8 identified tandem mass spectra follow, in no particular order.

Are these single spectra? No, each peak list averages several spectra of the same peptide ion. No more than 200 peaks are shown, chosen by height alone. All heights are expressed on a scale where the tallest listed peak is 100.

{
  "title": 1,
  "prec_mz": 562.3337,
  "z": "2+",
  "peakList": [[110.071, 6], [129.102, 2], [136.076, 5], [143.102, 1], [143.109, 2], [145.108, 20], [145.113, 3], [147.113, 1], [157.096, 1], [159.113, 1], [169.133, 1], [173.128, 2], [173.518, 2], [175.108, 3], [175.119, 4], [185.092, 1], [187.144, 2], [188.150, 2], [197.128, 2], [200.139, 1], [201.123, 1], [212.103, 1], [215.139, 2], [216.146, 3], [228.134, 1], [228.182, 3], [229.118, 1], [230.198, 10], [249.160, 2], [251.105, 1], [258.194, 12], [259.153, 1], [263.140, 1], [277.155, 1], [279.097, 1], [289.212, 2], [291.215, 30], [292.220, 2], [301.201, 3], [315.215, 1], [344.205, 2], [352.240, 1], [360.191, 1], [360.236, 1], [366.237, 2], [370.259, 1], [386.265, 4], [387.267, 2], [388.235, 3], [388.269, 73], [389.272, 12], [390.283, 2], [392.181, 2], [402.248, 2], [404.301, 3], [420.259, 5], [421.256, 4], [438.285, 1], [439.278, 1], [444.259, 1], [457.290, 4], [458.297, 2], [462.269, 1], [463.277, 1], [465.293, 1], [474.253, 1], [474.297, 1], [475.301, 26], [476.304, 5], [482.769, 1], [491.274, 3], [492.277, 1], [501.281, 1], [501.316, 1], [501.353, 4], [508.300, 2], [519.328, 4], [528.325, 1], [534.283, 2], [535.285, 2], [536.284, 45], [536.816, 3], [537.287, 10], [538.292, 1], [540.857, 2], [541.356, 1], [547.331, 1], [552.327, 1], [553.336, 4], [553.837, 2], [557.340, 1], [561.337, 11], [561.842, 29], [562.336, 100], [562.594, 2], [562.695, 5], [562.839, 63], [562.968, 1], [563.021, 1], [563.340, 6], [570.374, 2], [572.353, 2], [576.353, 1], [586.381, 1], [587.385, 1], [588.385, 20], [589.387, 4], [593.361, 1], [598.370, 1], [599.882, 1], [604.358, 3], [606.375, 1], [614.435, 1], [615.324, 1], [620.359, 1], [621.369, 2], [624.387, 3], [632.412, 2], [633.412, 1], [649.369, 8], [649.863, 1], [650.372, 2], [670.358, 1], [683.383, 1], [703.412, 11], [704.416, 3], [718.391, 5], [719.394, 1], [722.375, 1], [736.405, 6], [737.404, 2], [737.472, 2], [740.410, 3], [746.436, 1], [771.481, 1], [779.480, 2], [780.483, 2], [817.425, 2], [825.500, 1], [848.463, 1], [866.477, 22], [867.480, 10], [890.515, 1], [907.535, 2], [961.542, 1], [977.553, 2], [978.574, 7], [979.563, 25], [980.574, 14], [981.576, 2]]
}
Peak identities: imm(Y) 136.076; intact tag 145.108; internal SP-CO 157.096; internal IS-CO 173.128; internal SP 185.092; internal IS 201.123; internal DI 229.118; a1 230.198; internal YD-CO 251.105; b1 258.194; internal YD 279.097; y1 291.215; y1 M+1 292.220; y2-H2O 370.259; y2 388.269; y2 M+1 389.272; internal YDI 392.181; b2 421.256; y3-H2O 457.290; y3-H2O M+1 458.297; y3 475.301; y3 M+1 476.304; b3 536.284; b3 M+1 537.287; b3 M+2 538.292; parent 2+ 562.336; parent 2+ M+1 562.839; parent 2+ M+2 563.340; y4-H2O 570.374; y4 588.385; y4 M+1 589.387; a4 621.369; b4 649.369; b4 M+1 650.372; y5 703.412; y5 M+1 704.416; b5-H2O 718.391; b5-H2O M+1 719.394; b5 736.405; b5 M+1 737.404; y6-H2O 848.463; y6 866.477; y6 M+1 867.480
Match: (+144.10)-LYDISPK(+144.10) - 0.99
PTMs: an iTRAQ 4-plex tag on the N-terminus and an iTRAQ 4-plex tag on K7 | Molecular formula: C47[13C]6H86N10[15N]2O14 | Bonds covered: 6 of 6 | Order not shown by the fragments: none

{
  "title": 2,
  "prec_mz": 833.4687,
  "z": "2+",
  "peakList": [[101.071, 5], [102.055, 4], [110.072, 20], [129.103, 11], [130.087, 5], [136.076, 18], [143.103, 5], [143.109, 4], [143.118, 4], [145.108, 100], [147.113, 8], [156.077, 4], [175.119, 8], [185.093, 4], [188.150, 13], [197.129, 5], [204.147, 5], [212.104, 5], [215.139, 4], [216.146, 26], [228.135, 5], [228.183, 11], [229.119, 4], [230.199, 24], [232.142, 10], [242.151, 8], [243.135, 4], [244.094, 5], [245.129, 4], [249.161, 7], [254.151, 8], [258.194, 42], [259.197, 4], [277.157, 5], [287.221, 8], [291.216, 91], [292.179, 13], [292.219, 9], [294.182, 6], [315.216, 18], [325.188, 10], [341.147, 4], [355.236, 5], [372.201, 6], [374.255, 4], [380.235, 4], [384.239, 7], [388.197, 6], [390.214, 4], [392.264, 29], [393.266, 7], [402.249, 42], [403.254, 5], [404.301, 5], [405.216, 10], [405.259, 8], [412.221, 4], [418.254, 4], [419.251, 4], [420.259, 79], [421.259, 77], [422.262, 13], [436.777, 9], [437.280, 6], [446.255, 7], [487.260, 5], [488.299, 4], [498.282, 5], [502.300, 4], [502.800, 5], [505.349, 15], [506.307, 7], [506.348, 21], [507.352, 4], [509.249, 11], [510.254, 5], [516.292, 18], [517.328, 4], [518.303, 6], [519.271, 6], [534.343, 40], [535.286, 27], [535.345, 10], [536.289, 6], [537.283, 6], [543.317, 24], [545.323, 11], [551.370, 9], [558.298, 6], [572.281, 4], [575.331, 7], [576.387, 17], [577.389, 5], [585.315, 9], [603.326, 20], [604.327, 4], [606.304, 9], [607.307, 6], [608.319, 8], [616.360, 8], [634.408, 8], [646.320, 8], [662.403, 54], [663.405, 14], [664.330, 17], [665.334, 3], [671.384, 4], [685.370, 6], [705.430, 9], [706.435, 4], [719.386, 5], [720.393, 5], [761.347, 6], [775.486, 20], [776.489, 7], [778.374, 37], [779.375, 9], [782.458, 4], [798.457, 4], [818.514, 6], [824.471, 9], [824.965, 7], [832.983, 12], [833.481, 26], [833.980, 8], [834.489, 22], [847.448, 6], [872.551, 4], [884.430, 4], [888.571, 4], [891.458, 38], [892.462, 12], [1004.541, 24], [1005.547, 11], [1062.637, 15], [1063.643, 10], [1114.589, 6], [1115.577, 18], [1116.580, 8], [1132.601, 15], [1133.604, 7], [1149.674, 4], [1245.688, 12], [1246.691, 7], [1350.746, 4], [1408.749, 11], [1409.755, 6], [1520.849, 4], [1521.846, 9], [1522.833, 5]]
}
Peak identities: imm(Q) 101.071; imm(E) 102.055; imm(Y) 136.076; intact tag 145.108; internal LN 228.135; a1 230.199; internal IQ 242.151; internal NE 244.094; internal YI-CO 249.161; b1 258.194; b1 M+1 259.197; internal YI 277.157; y1 291.216; y1 M+1 292.219; internal IQL 355.236; y2-H2O 402.249; y2-H2O M+1 403.254; internal YIQ 405.216; y2 420.259; a3 506.348; a3 M+1 507.352; internal YIQL 518.303; b3 534.343; y3 535.286; b3 M+1 535.345; y3 M+1 536.289; a4 634.408; y4-H2O 646.320; b4 662.403; b4 M+1 663.405; y4 664.330; y4 M+1 665.334; y5-NH3 761.347; b5 775.486; b5 M+1 776.489; y5 778.374; y5 M+1 779.375; parent-H2O 2+ 824.471; parent-H2O 2+ M+1 824.965; parent 2+ 833.481; parent 2+ M+1 833.980; b6 888.571; y6 891.458; y6 M+1 892.462; y7 1004.541; y7 M+1 1005.547; y8-NH3 1115.577; y8-NH3 M+1 1116.580; y8 1132.601; y8 M+1 1133.604; y9 1245.688; y9 M+1 1246.691; y10 1408.749; y10 M+1 1409.755
Match: (+144.10)-IYIQLLNEDEK(+144.10) - 0.99
PTMs: an iTRAQ 4-plex tag on the N-terminus and an iTRAQ 4-plex tag on K11 | Molecular formula: C70[13C]6H124N16[15N]2O23 | Bonds covered: 10 of 10 | Order not shown by the fragments: none

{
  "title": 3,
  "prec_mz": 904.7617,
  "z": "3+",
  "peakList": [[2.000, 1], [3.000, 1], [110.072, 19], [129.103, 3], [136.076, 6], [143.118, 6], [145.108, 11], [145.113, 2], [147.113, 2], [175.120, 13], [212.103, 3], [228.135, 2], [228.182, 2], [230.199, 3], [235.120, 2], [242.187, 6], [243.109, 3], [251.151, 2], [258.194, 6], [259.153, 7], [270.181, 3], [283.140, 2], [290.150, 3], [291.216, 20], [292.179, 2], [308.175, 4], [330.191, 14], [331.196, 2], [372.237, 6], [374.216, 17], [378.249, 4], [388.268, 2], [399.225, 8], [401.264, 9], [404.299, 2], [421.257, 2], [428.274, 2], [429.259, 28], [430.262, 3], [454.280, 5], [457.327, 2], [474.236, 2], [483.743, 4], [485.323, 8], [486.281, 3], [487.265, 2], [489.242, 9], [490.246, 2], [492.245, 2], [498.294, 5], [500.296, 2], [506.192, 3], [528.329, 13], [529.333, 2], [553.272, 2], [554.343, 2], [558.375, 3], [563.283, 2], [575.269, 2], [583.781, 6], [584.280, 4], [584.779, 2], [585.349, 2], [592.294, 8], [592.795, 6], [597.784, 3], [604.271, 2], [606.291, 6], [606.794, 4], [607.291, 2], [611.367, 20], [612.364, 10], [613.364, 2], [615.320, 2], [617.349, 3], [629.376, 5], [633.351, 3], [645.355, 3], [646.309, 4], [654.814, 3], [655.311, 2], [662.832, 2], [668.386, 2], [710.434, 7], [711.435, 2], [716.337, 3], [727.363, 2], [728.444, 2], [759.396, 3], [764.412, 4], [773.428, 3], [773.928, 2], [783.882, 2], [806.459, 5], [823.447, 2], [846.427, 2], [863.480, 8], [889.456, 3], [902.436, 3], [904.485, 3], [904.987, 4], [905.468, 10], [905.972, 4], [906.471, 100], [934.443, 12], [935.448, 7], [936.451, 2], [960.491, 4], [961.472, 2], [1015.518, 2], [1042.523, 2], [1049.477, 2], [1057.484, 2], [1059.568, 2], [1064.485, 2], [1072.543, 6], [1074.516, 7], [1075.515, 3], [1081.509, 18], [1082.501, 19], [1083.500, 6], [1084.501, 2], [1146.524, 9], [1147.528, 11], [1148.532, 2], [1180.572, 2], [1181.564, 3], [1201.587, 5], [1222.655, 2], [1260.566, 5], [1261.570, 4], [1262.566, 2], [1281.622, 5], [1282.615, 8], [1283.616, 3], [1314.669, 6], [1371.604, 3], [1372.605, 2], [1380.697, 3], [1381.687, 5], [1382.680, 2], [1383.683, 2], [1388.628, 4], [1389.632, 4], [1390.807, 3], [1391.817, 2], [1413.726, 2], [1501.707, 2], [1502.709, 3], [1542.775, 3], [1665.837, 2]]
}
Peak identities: imm(H) 110.072; imm(Y) 136.076; intact tag 145.108; y1 175.120; a1 230.199; b1 258.194; b2 372.237; a3 457.327; b3 485.323; y4 553.272; b9 2+ 606.291; b9 2+ M+1 606.794; b9 2+ M+2 607.291; a4 617.349; b4 645.355; b10 2+ 662.832; y5 716.337; b12 2+ 783.882; b6 846.427; y7 934.443; y7 M+1 935.448; y7 M+2 936.451; y8 1049.477; b8-NH3 1057.484; b8 1074.516; b8 M+1 1075.515; y9 1146.524; y9 M+1 1147.528; y9 M+2 1148.532; y10 1260.566; y10 M+1 1261.570; y10 M+2 1262.566; y11-NH3 1371.604; y11-NH3 M+1 1372.605; y11 1388.628; y11 M+1 1389.632; y12 1501.707; y12 M+1 1502.709
Match: (+144.10)-INLC(+57.02)SNNNHLQNPDAFYNTYR - 0.99
PTMs: an iTRAQ 4-plex tag on the N-terminus and carbamidomethylation on C4 | Molecular formula: C114[13C]3H174N35[15N]O37S | Bonds covered: 15 of 20 | Order not shown by the fragments: S5-N6, A15-F16, N18-Y20

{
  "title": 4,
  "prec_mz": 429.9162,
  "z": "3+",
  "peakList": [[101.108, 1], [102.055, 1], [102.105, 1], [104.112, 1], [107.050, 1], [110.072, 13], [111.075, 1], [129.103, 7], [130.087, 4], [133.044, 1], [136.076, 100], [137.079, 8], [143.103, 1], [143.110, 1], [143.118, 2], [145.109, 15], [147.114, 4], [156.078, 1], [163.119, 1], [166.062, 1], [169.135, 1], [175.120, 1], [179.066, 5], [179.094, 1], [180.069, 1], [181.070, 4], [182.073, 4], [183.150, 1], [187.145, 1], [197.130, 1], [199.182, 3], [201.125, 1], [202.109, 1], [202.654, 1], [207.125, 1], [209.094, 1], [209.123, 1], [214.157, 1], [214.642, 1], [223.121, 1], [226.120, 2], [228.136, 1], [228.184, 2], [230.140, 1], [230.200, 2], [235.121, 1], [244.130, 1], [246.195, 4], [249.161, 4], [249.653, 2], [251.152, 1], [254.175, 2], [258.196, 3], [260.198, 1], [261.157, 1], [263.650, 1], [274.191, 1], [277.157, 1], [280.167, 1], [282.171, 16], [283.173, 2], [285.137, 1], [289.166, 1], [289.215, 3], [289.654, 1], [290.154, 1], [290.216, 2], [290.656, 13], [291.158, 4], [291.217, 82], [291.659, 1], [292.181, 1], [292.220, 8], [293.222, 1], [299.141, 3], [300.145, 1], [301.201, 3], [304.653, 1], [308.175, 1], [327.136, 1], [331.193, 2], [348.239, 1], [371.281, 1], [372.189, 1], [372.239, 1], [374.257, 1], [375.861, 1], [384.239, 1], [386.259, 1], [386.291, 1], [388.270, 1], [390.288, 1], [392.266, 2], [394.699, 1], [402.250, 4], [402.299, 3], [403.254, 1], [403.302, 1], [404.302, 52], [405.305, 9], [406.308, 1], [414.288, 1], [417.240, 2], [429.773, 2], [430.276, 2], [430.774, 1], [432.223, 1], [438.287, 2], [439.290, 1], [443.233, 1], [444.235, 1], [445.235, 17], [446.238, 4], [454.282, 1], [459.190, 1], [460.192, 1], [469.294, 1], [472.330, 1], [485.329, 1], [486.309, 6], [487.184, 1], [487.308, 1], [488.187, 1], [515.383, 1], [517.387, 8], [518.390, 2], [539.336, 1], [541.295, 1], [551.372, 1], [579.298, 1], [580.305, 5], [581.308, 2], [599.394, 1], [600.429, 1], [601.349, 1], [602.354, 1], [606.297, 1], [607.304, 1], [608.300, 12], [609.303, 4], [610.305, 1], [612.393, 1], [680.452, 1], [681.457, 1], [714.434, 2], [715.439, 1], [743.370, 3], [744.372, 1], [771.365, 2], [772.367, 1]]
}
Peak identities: imm(H) 110.072; imm(H) M+1 111.075; imm(Y) 136.076; imm(Y) M+1 137.079; intact tag 145.109; y2 2+ 202.654; b2 2+ 223.121; internal YI-CO 249.161; a1 254.175; y1-NH3 274.191; internal YI 277.157; b1 282.171; b1 M+1 283.173; y1 291.217; y1 M+1 292.220; y1 M+2 293.222; internal YY-CO 299.141; internal YY-CO M+1 300.145; b3 2+ 304.653; internal YY 327.136; y2-H2O 386.291; y2 404.302; y2 M+1 405.305; y2 M+2 406.308; a2 417.240; b2 445.235; b2 M+1 446.238; y3 517.387; y3 M+1 518.390; a3 580.305; a3 M+1 581.308; b3 608.300; b3 M+1 609.303; b3 M+2 610.305; y4 680.452; y4 M+1 681.457; a4 743.370; a4 M+1 744.372; b4 771.365; b4 M+1 772.367
Match: (+144.10)-HYYYIIK(+144.10) - 0.99
PTMs: an iTRAQ 4-plex tag on the N-terminus and an iTRAQ 4-plex tag on K7 | Molecular formula: C59[13C]6H94N12[15N]2O13 | Bonds covered: 6 of 6 | Order not shown by the fragments: none

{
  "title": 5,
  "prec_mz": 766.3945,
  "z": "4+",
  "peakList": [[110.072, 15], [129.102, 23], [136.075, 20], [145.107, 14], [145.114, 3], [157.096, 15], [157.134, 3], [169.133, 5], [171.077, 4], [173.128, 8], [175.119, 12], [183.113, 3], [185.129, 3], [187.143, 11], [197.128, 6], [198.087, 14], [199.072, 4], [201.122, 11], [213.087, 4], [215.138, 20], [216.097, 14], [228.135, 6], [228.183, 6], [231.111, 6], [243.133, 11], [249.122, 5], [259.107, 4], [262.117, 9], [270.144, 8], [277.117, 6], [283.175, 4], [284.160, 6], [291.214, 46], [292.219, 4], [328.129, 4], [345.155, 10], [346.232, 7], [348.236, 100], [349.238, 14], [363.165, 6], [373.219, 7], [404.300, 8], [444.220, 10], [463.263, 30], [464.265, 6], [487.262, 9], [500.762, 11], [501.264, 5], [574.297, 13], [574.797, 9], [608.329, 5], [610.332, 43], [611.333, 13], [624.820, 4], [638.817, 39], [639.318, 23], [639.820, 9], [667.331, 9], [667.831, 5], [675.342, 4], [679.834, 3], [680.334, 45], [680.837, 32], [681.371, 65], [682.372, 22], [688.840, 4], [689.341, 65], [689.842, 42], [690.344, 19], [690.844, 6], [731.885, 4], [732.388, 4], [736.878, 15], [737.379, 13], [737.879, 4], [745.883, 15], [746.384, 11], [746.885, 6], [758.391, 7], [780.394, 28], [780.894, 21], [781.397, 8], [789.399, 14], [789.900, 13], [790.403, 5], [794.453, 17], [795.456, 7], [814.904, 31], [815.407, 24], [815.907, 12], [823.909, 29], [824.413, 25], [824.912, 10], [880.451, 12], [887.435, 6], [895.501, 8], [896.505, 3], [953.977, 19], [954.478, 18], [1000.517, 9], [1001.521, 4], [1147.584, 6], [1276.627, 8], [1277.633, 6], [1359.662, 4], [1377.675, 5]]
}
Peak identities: intact tag 145.107; internal IA-CO 157.134; internal IS-CO 173.128; internal IS-H2O 183.113; internal IA 185.129; internal TI-CO 187.143; internal TI-H2O 197.128; internal NT-H2O 198.087; internal IS 201.122; internal TI 215.138; internal NT 216.097; internal EI 243.133; internal FE-CO 249.122; internal FE-H2O 259.107; internal FN 262.117; internal FE 277.117; y1 291.214; y1 M+1 292.219; internal FNT-H2O 345.155; y2 348.236; y2 M+1 349.238; internal FNT 363.165; b2 373.219; b6 2+ 444.220; y3 463.263; y3 M+1 464.265; b3 487.262; b7 2+ 500.762; b7 2+ M+1 501.264; b8 2+ 574.297; b8 2+ M+1 574.797; y4 610.332; y4 M+1 611.333; b9 2+ 638.817; b9 2+ M+1 639.318; b9 2+ M+2 639.820; b10-H2O 2+ 680.334; b10-H2O 2+ M+1 680.837; y5 681.371; y5 M+1 682.372; b10 2+ 689.341; b10 2+ M+1 689.842; b10 2+ M+2 690.344; b10 2+ M+3 690.844; b11-H2O 2+ 736.878; b11-H2O 2+ M+1 737.379; b11-H2O 2+ M+2 737.879; b11 2+ 745.883; b11 2+ M+1 746.384; b11 2+ M+2 746.885; b5 758.391; b12-H2O 2+ 780.394; b12-H2O 2+ M+1 780.894; b12-H2O 2+ M+2 781.397; b12 2+ 789.399; b12 2+ M+1 789.900; b12 2+ M+2 790.403; y6 794.453; y6 M+1 795.456; b13-H2O 2+ 823.909; b13-H2O 2+ M+1 824.413; b13-H2O 2+ M+2 824.912; b14-H2O 2+ 880.451; b6 887.435; y7 895.501; y7 M+1 896.505; b15 2+ 953.977; b15 2+ M+1 954.478; b7 1000.517; b7 M+1 1001.521; b8 1147.584; b9 1276.627; b9 M+1 1277.633; b10-H2O 1359.662; b10 1377.675
Match: (+144.10)-IDNRDEIFETISSLEFNTIAFDGK(+144.10) - 0.99
PTMs: an iTRAQ 4-plex tag on the N-terminus and an iTRAQ 4-plex tag on K24 | Molecular formula: C131[13C]6H212N32[15N]2O45 | Bonds covered: 18 of 23 | Species: Plasmodium falciparum | Order not shown by the fragments: I1-D2, R4-D5, S13-E15, F16-N17

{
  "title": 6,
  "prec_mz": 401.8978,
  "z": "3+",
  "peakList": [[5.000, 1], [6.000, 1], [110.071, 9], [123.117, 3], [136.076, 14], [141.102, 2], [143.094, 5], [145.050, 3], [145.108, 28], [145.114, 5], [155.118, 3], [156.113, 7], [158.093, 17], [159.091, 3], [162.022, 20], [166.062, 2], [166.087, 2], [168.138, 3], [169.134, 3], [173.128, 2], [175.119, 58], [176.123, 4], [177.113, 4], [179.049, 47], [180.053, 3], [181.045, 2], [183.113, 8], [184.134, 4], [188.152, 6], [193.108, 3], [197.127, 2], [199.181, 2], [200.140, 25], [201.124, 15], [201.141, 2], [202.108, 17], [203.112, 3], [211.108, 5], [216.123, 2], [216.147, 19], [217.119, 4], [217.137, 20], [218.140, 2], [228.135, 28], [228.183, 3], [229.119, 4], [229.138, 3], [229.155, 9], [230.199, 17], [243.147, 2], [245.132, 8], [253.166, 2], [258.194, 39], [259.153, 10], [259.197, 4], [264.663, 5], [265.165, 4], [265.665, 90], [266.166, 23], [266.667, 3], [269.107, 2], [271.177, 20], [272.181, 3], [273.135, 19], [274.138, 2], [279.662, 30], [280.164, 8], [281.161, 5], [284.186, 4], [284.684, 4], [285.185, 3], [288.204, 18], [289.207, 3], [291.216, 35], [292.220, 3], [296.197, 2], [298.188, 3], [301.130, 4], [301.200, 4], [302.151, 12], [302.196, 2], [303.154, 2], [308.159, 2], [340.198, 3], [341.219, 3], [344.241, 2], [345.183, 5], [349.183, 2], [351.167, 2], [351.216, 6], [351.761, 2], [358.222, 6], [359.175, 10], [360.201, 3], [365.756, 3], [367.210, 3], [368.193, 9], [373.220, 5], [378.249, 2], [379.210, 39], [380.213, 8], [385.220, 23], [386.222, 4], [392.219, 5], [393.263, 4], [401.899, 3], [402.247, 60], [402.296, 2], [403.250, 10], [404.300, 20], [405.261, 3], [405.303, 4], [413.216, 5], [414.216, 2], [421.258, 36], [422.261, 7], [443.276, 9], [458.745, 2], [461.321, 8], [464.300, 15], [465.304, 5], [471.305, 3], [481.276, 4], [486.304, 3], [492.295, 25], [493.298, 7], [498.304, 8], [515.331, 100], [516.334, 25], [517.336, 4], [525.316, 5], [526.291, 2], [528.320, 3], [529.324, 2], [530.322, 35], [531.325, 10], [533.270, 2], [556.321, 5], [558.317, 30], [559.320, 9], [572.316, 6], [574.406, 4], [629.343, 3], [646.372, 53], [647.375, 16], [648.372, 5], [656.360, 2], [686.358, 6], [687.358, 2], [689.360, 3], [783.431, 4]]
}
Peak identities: imm(H) 110.071; imm(Y) 136.076; intact tag 145.108; y1-NH3 158.093; y1 175.119; y1 M+1 176.123; internal LN-CO 200.140; internal LN-CO M+1 201.141; internal ML-CO 217.137; internal ML-CO M+1 218.140; internal LN 228.135; internal LN M+1 229.138; a1 230.199; internal ML 245.132; b1 258.194; b1 M+1 259.197; internal HM 269.107; y2-NH3 271.177; y2-NH3 M+1 272.181; internal YH-CO 273.135; internal YH-CO M+1 274.138; b3 2+ 279.662; b3 2+ M+1 280.164; y2 288.204; y2 M+1 289.207; internal YH 301.130; internal LNL 341.219; b4 2+ 345.183; internal MLN 359.175; y3-NH3 385.220; y3-NH3 M+1 386.222; y6 2+ 392.219; a2 393.263; parent 3+ 401.899; b2 421.258; b2 M+1 422.261; b6 2+ 458.745; y4-NH3 498.304; y4 515.331; y4 M+1 516.334; y4 M+2 517.336; a3 530.322; a3 M+1 531.325; b3 558.317; b3 M+1 559.320; y5-NH3 629.343; y5 646.372; y5 M+1 647.375; y5 M+2 648.372; b4 689.360; y6 783.431
Match: (+144.10)-IYHMLNLR - 0.99
PTMs: an iTRAQ 4-plex tag on the N-terminus | Molecular formula: C52[13C]3H90N15[15N]O12S | Bonds covered: 6 of 7 | Order not shown by the fragments: L5-N6

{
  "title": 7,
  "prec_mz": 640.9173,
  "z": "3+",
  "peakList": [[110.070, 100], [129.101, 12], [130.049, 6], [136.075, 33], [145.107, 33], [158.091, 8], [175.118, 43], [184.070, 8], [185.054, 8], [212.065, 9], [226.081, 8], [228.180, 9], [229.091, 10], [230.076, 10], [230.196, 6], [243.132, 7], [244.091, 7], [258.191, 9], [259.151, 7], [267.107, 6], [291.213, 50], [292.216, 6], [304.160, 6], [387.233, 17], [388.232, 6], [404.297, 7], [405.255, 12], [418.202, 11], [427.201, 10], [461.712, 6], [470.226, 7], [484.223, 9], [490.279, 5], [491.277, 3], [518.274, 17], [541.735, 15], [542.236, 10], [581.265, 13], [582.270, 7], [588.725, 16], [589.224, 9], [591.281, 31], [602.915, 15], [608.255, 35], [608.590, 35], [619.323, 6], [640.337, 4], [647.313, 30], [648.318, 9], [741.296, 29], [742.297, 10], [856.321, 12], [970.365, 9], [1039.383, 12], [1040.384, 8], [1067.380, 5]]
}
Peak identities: imm(H) 110.070; imm(Y) 136.075; intact tag 145.107; y1-NH3 158.091; y1 175.118; internal NE-H2O 226.081; internal ND 230.076; a1 230.196; internal NE 244.091; b1 258.191; internal EH 267.107; y2 304.160; b2 387.233; b2 M+1 388.232; y3 418.202; b6-H3PO4 2+ 427.201; b7-H3PO4 2+ 484.223; a3 490.279; a3 M+1 491.277; b3 518.274; b8-H3PO4 2+ 541.735; b8-H3PO4 2+ M+1 542.236; y4 581.265; y4 M+1 582.270; y9-H3PO4 2+ 588.725; y9-H3PO4 2+ M+1 589.224; parent-H3PO4 3+ 608.255; parent-H3PO4 3+ M+1 608.590; a4 619.323; b4 647.313; b4 M+1 648.318; y5 741.296; y5 M+1 742.297; y6 856.321; y7 970.365; y8-H3PO4 1039.383; y8-H3PO4 M+1 1040.384
Match: (+144.10)-IEMEHS(+79.97)NDC(+57.02)YNER - 0.99
PTMs: an iTRAQ 4-plex tag on the N-terminus, phosphorylation on S6 and carbamidomethylation on C9 | Molecular formula: C71[13C]3H114N22[15N]O31PS2 | Bonds covered: 11 of 12 | Order not shown by the fragments: H5-S6

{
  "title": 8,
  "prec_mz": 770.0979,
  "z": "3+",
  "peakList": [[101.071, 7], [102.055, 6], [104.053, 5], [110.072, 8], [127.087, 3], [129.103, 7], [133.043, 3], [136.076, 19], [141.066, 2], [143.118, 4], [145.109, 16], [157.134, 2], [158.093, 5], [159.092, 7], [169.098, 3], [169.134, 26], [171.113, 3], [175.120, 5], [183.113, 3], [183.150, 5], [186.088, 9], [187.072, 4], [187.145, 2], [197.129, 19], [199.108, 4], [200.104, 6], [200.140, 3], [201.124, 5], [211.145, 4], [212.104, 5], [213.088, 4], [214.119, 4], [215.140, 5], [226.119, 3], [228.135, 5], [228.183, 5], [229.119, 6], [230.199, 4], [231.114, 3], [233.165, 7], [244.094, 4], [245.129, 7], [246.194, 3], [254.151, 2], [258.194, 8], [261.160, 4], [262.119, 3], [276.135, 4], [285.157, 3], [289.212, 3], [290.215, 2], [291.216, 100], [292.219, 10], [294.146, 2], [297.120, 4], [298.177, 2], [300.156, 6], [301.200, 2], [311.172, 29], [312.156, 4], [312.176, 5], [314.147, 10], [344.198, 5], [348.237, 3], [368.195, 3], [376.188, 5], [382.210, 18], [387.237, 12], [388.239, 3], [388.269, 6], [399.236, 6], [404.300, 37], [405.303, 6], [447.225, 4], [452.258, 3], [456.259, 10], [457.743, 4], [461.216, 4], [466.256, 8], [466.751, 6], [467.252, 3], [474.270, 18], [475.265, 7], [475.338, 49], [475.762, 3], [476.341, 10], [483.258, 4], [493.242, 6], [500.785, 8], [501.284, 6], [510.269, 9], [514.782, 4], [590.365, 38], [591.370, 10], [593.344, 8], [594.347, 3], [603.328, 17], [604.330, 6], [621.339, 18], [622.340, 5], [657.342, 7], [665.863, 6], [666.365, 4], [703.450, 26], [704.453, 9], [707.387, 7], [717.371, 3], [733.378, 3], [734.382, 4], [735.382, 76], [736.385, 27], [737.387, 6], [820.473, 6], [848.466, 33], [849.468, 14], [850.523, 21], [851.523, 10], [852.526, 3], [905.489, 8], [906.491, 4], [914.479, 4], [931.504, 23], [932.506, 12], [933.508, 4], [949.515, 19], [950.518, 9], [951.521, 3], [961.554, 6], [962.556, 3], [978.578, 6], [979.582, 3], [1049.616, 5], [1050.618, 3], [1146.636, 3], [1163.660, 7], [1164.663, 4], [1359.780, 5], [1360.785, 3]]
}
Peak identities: imm(Q) 101.071; imm(E) 102.055; intact tag 145.109; internal NA-CO 158.093; internal PV-CO 169.134; internal TP-CO 171.113; internal NA 186.088; internal DA 187.072; internal LT-CO 187.145; internal PV 197.129; internal TP 199.108; internal AQ 200.104; internal NL-CO 200.140; internal ID-CO 201.124; internal VN 214.119; internal LT 215.140; internal NL 228.135; internal ID 229.119; a1 230.199; internal FI-CO 233.165; b1 258.194; internal FI 261.160; internal FN 262.119; internal QF 276.135; internal VNA 285.157; y1 291.216; y1 M+1 292.219; internal TPV 298.177; internal IDA 300.156; internal PVN 311.172; internal PVN M+1 312.176; internal NAQ 314.147; internal FID 376.188; internal PVNA 382.210; b2 387.237; b2 M+1 388.239; y2 404.300; y2 M+1 405.303; internal FIDA 447.225; b3-H2O 456.259; internal NAQF 461.216; b3 474.270; b3 M+1 475.265; y3 475.338; y3 M+1 476.341; internal PVNAQ 510.269; y4 590.365; y4 M+1 591.370; a4 593.344; a4 M+1 594.347; b4-H2O 603.328; b4-H2O M+1 604.330; b4 621.339; b4 M+1 622.340; internal PVNAQF 657.342; y5 703.450; y5 M+1 704.453; a5 707.387; b5-H2O 717.371; b5 735.382; b5 M+1 736.385; b5 M+2 737.387; a6 820.473; b6 848.466; b6 M+1 849.468; y6 850.523; y6 M+1 851.523; y6 M+2 852.526; b7-H2O 931.504; b7-H2O M+1 932.506; b7-H2O M+2 933.508; b7 949.515; b7 M+1 950.518; b7 M+2 951.521; y7 978.578; y7 M+1 979.582; y8 1049.616; y8 M+1 1050.618; y9-NH3 1146.636; y9 1163.660; y9 M+1 1164.663; y11 1359.780; y11 M+1 1360.785
Match: (+144.10)-LESFNLTPVNAQFIDAIK(+144.10) - 0.99
PTMs: an iTRAQ 4-plex tag on the N-terminus and an iTRAQ 4-plex tag on K18 | Molecular formula: C101[13C]6H170N24[15N]2O30 | Bonds covered: 16 of 17 | Species: Plasmodium falciparum | Order not shown by the fragments: P8-V9

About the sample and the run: Species sampled: Plasmodium falciparum. The spectra were recorded with HCD fragmentation.